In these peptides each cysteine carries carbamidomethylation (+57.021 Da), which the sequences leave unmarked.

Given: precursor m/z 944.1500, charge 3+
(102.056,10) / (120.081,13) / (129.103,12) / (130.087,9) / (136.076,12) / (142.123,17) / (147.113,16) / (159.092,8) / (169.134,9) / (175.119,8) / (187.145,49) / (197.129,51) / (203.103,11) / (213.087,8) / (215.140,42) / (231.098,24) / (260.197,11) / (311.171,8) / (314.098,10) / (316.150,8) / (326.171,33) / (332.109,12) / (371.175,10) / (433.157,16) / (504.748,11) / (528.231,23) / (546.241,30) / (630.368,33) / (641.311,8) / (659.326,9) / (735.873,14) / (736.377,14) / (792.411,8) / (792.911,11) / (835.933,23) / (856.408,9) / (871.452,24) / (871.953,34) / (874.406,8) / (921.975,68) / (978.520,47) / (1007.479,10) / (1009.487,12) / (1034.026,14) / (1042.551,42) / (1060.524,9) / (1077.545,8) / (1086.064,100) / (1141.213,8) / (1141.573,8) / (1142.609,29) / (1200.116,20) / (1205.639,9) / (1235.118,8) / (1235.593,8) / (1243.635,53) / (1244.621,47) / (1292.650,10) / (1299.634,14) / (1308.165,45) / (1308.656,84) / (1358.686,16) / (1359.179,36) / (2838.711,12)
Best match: ITESDLSQLTASIRAPSGNEEPCLLK at M+1
Assignment confidence: 90%
PTMs: only the fixed ones | Molecular formula: C119H201N33O44S | Theoretical neutral mass: 2828.4226 Da | Matched intensity: 84% | Organism: Homo sapiens | Precursor neutral mass: 2829.428 Da (M+1 peak)
Peaks accounted for:
(102.056,10) <imm. E> / (120.081,13) <none> / (129.103,12) <y1-H2O+> / (130.087,9) <y1-NH3+> / (136.076,12) <none> / (142.123,17) <none> / (147.113,16) <y1+> / (159.092,8) <none> / (169.134,9) <none> / (175.119,8) <none> / (187.145,49) <y3++> / (197.129,51) <b2-H2O+> / (203.103,11) <int(TE-CO)> / (213.087,8) <int(TE-H2O)> / (215.140,42) <b2+> / (231.098,24) <int(TE)> / (260.197,11) <y2+> / (311.171,8) <none> / (314.098,10) <int(ESD-H2O)> / (316.150,8) <int(SDL)> / (326.171,33) <b3-H2O+> / (332.109,12) <int(ESD)> / (371.175,10) <int(PCL)> / (433.157,16) <int(TESD)> / (504.748,11) <none> / (528.231,23) <b5-H2O+> / (546.241,30) <b5+> / (630.368,33) <y5+> / (641.311,8) <b6-H2O+> / (659.326,9) <b6+> / (735.873,14) <y13++> / (736.377,14) <y13++ iso1> / (792.411,8) <y14++> / (792.911,11) <y14++ iso1> / (835.933,23) <y15++> / (856.408,9) <b8-H2O+> / (871.452,24) <y16++> / (871.953,34) <y16++ iso1> / (874.406,8) <none> / (921.975,68) <y17++> / (978.520,47) <y18++> / (1007.479,10) <none> / (1009.487,12) <none> / (1034.026,14) <y19-NH3++> / (1042.551,42) <y19++> / (1060.524,9) <none> / (1077.545,8) <y20-NH3++> / (1086.064,100) <y20++> / (1141.213,8) <none> / (1141.573,8) <b11-H2O+> / (1142.609,29) <y21++> / (1200.116,20) <y22++> / (1205.639,9) <none> / (1235.118,8) <y23-NH3++> / (1235.593,8) <none> / (1243.635,53) <y23++> / (1244.621,47) <none> / (1292.650,10) <none> / (1299.634,14) <y24-NH3++> / (1308.165,45) <y24++> / (1308.656,84) <y24++ iso1> / (1358.686,16) <y25++> / (1359.179,36) <y25++ iso1> / (2838.711,12) <none>

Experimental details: Material from Homo sapiens was analysed. Sample details: material: cells; extract: HLA class I bound peptides (immunoprecipitation); fraction: SCX fraction 2. Ion dissociation was performed by HCD.